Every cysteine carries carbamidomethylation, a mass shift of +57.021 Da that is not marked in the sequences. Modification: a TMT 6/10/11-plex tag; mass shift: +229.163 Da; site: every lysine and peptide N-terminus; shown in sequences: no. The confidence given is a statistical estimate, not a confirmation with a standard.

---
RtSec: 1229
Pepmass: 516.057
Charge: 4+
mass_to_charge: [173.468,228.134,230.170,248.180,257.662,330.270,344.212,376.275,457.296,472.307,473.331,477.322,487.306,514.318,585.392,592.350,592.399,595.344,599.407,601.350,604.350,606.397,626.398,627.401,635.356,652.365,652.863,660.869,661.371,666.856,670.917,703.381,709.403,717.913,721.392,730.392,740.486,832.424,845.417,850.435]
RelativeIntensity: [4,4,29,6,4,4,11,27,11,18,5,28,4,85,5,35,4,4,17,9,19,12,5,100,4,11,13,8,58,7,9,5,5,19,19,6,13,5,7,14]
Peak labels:
- 376.275: y1
- 477.322: y2
- 592.350: y3
- 721.392: y4
- 850.435: y5
- 604.350: y6^2+
- 661.371: y7^2+
- 717.913: y8^2+
- 344.212: b1
- 457.296: b2
- 514.318: b3
- 627.401: b4
- 740.486: b5
- 606.397: b7^2+
- 670.917: b8^2+
- 703.381: y4-18
- 832.424: y5-18
- 595.344: y6-18^2+
- 652.365: y7-18^2+
- 652.863: y7-17^2+
- 709.403: y8-17^2+
- 599.407: a4
- 228.134: int. LN
- 472.307: int. NK
- 487.306: int. KE
- 585.392: int. LNK
- 601.350: int. NKE
- 730.392: int. NKEE
- 230.170: whole tag
Proposed peptide: NLGLLNKEEDTK (secure)
PTMs: only the fixed ones; Share of listed intensity explained: 91%; Bond coverage: 11 of 11; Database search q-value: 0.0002

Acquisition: Organism: Thermochaetoides thermophila. Conditions of this sample: strain: CGMCC 3.17990; material: mycelium; medium: CCM medium; time: 3 days growth; temperature: 30, 50 and 55 °C mixed in one TMT set; fraction: 3. The enzyme used for digestion was trypsin. Instrument = Q Exactive Plus; fragmentation = HCD.